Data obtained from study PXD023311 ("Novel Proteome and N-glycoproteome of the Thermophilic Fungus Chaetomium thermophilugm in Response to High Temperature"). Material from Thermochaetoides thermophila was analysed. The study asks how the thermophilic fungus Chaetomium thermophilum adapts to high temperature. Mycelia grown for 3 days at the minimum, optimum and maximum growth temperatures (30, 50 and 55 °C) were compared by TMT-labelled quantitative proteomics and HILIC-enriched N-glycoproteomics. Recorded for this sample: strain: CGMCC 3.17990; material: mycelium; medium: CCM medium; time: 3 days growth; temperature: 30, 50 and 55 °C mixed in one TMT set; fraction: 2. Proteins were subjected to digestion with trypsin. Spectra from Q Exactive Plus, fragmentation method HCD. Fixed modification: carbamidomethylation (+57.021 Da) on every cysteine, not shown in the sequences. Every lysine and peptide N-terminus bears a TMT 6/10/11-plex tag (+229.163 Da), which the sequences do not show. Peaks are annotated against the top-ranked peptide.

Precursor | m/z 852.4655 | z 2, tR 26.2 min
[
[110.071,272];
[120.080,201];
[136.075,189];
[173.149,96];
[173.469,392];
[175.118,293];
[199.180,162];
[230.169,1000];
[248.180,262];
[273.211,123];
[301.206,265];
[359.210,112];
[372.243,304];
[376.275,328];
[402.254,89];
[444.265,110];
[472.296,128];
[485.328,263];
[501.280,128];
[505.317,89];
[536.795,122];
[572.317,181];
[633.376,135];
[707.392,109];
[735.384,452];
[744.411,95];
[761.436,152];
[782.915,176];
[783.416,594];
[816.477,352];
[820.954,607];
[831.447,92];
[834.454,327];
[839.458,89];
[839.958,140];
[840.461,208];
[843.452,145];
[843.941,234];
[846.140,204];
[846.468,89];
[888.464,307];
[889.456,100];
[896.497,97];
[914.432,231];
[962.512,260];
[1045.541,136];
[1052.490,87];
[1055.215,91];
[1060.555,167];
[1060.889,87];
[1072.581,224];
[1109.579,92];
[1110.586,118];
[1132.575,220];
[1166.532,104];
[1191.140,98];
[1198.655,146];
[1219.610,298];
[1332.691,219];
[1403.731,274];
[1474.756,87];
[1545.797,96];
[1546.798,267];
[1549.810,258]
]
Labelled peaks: 175.12 y1 +R, 816.48 y8, 1045.54 y11 +GGD, 1132.58 y12 +S, 1219.61 y13 +S, 1332.69 y14 +L, 1403.73 y15 +A, 301.21 b1 +A, 372.24 b2 +A, 485.33 b3 +L, 888.46 b8, 1072.58 b10 +LA, 273.21 a1, 230.17 cleaved tag
Possible identities:
  AALSSGGDLAIAAMAR | firm
Chemical formula: C69[13C]4H127N20[15N]O23S
Theoretical neutral mass: 1702.9239 Da
Mass error: -4.4 ppm
Backbone bonds with an ion: 8 of 15
Protein: pyridoxal 5'-phosphate synthase (glutamine hydrolyzing) (CTHT_0037170, G0S7V9)
Protein positions: 186-201
Neutral mass: 1702.916 Da
Probable co-eluting peptide: VDGAYVQFLTNHGNLEENM(ox)R, 3+, precursor 851.42. Ions: 444.27 b2, 735.38 b5, 834.45 b6, 962.51 b7, 1109.58 b8